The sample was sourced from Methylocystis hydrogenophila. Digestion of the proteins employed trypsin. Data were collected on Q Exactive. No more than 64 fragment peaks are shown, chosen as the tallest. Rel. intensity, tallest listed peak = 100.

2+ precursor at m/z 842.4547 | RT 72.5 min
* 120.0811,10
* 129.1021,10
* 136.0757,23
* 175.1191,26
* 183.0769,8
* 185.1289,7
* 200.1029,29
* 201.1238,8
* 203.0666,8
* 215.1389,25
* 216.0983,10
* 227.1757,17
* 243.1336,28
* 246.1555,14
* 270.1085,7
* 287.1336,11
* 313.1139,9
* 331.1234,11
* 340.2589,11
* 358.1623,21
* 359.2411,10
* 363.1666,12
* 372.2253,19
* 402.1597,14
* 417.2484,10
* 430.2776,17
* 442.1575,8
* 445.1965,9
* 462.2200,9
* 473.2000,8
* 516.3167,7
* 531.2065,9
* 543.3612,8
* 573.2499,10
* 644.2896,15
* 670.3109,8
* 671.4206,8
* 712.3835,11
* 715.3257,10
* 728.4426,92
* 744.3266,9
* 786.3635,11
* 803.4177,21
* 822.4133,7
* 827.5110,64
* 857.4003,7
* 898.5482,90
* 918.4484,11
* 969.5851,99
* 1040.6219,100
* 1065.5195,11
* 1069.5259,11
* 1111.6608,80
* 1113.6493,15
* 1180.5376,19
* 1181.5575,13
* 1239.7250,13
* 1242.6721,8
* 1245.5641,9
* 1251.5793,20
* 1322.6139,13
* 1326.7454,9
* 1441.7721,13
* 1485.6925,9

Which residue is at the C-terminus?
R, that is, arginine.

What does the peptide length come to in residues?
17 residues in total.

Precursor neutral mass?
Subtract 1.00728 from the m/z and multiply the result by 2: 1682.895 Da.

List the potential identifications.
LEDSQAAAAVGQIALAR
Posterior probability: 0.99

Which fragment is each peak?
175.12: y1, 246.16: y2, 359.24: y3, 430.28: y4, 543.36: y5, 671.42: y6, 728.44: y7, 827.51: y8, 898.55: y9, 969.59: y10, 1040.62: y11, 1111.66: y12, 1239.73: y13, 1326.75: y14, 1441.77: y15, 243.13: b2, 358.16: b3, 445.20: b4, 573.25: b5, 644.29: b6, 715.33: b7, 786.36: b8, 857.40: b9, 712.38: y15-H2O^2, 215.14: a2, 185.13: int(IA), 200.10: int(QA), 203.07: int(DS), 216.10: int(SQ), 287.13: int(SQA), 313.11: int(DSQ-H2O), 331.12: int(DSQ), 402.16: int(DSQA)